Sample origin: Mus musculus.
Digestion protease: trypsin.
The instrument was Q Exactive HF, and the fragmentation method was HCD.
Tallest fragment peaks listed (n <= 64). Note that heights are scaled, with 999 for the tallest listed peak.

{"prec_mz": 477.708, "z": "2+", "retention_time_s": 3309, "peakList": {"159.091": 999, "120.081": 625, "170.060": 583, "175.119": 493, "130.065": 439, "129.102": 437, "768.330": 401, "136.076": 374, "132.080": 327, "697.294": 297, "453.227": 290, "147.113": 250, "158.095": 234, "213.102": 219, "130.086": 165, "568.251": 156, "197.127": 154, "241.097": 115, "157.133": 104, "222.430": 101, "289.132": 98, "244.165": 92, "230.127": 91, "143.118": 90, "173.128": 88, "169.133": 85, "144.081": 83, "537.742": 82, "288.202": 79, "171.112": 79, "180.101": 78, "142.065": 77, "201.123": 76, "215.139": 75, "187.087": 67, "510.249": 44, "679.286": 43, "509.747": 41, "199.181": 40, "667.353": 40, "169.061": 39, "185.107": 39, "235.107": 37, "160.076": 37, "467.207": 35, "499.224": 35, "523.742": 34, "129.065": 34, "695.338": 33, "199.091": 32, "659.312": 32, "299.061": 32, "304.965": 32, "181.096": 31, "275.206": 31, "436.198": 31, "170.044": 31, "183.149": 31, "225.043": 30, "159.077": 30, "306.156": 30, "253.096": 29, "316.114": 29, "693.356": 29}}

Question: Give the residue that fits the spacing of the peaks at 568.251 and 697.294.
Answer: For a gap of 129.043, the match is glutamate (E), with residue mass 129.043.

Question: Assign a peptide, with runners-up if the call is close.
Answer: WAEDFMR
Probability correct: 0.99

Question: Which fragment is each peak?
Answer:
- y1, 175.119
- y2, 306.156
- y3, 453.227
- y4, 568.251
- y5, 697.294
- y6, 768.330
- y1-NH3, 158.095
- y2-NH3, 289.132
- y3-NH3, 436.198
- y5-H2O, 679.286
- a2, 230.127
- int. AED, 316.114
- imm(F), 120.081
- imm(W), 159.091